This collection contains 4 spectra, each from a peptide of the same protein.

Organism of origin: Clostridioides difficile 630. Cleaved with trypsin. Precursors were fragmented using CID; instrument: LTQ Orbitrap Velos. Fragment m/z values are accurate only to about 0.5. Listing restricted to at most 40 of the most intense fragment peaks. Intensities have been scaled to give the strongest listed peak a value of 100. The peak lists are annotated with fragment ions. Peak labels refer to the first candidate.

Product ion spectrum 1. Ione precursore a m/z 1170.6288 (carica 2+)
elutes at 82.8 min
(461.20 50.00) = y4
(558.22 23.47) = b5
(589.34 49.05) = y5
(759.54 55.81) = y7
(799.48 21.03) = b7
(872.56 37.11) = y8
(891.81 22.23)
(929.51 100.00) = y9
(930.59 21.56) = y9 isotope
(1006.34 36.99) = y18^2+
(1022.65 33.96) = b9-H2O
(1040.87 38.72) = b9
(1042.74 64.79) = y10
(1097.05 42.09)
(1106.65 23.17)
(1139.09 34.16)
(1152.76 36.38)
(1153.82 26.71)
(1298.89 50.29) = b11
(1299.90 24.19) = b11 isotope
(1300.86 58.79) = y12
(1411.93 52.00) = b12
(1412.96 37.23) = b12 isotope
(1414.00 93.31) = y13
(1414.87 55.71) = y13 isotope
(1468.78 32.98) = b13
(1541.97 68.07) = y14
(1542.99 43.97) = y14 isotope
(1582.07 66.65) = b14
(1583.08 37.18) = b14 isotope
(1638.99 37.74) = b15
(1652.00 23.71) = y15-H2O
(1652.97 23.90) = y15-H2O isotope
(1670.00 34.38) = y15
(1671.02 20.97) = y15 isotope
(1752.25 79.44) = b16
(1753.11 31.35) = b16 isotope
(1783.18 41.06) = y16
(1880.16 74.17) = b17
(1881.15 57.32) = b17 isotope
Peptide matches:
1. SLEEVIQKLEELGLGLKPSEE - 99%

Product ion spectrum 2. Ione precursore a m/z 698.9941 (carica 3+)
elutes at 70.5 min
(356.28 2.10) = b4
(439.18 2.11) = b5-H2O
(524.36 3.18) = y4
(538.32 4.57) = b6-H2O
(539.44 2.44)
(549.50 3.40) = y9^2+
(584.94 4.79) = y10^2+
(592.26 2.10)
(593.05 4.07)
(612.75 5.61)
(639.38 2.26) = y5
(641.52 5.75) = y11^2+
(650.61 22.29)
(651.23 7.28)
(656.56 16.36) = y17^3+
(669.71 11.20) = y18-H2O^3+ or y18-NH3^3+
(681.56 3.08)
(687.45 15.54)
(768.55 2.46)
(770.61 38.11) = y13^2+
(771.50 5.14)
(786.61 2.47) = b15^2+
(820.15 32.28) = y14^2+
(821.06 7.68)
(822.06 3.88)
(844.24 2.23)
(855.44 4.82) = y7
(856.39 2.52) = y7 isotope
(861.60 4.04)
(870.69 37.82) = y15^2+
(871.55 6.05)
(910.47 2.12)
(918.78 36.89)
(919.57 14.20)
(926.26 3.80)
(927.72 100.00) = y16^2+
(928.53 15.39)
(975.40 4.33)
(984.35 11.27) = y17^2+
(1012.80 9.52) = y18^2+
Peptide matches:
1. AGINTVEELANKSEDDMMK - 99%

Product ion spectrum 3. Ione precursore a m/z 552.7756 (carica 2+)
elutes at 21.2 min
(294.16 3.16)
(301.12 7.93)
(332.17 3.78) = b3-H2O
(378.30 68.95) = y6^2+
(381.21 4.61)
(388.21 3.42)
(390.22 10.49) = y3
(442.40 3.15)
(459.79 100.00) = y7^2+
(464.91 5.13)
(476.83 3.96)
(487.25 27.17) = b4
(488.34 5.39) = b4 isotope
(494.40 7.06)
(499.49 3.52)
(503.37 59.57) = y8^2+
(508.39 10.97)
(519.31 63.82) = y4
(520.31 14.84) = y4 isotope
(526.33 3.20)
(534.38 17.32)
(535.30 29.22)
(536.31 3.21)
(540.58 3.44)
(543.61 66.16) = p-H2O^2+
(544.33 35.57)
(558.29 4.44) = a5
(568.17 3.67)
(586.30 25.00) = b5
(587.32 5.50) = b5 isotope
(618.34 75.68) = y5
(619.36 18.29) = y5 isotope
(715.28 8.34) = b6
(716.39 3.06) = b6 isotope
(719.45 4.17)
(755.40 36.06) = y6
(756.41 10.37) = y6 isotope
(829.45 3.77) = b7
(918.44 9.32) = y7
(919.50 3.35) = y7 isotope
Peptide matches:
1. VSYHVENTR - 99%

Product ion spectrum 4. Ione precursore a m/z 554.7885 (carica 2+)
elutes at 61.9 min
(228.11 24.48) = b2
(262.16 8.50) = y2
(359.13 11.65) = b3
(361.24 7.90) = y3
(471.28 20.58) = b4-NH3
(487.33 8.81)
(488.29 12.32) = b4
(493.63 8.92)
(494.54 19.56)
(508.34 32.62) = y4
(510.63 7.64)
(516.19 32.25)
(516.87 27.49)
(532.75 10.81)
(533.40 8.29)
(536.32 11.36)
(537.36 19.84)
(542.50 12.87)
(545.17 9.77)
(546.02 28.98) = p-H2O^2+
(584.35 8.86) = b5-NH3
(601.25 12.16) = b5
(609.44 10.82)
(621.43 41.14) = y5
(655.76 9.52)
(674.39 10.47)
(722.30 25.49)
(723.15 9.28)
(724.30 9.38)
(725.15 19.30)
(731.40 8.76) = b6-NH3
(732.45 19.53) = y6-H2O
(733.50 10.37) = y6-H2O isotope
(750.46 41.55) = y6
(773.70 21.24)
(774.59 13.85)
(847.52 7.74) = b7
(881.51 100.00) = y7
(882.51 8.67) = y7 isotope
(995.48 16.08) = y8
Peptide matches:
1. LNMEIFVDK - 99%

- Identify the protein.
  DNA-directed RNA polymerase subunit alpha (rpoA, Q18CI5).

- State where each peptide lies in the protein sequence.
  LNMEIFVDK (136-144), VSYHVENTR (176-184), AGINTVEELANKSEDDMMK (269-287), SLEEVIQKLEELGLGLKPSEE (295-315).

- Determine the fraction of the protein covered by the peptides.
  Coverage = 58/315 residues = 18%.